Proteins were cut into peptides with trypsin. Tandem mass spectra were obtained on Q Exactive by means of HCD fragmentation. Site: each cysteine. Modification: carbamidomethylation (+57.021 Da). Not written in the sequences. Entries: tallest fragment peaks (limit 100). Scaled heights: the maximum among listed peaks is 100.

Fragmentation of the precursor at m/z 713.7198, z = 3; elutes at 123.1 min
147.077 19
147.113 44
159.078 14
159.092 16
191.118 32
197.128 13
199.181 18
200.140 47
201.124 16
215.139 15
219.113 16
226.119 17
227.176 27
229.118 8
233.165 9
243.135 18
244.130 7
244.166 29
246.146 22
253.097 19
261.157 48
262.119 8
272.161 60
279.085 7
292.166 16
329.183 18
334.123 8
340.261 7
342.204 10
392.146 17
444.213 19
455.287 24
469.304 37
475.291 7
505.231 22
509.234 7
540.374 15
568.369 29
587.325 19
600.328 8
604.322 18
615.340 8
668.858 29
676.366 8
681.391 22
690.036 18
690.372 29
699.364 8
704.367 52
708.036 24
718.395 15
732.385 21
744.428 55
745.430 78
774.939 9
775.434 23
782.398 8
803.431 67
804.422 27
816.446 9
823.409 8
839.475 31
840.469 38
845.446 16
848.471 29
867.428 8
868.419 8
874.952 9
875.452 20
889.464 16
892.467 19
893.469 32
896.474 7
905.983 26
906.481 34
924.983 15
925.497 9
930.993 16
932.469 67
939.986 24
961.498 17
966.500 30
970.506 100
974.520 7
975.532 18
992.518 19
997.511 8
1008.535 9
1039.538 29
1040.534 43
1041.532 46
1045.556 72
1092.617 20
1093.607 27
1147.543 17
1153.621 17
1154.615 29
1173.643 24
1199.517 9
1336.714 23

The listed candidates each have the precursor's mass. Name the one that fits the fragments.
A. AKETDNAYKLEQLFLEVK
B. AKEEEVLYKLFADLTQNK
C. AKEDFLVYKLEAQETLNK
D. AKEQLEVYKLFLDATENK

C - AKEDFLVYKLEAQETLNK. b and y ion matches: 5 for A, 7 for B, 23 for C and 9 for D.

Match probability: 0.99
Identified fragments: 970.506 y16++, 1045.556 y9, 932.469 y8, 803.431 b7, 704.367 b6, 261.157 y2, 200.140 b2, 147.113 y1, 906.481 y15++ iso1, 839.475 y14-H2O++, 966.500 b8, 848.471 y14++, 668.858 b11++, 690.372 y17+++ iso1, 905.983 y15++, 708.036 precursor-NH3+++, 1173.643 y10, 939.986 b16++, 1336.714 b11, 775.434 a7, 505.231 internal-EDFL, 732.385 y6, 587.325 y10++, 444.213 b4, 690.036 y17+++, 604.322 y5, 329.183 b3, 392.146 internal-EDF, 961.498 y16-H2O++, 930.993 b16-H2O++, 718.395 y12++, 874.952 b15-NH3++, 774.939 y13++, 676.366 a6, 244.130 y2-NH3, 475.291 y4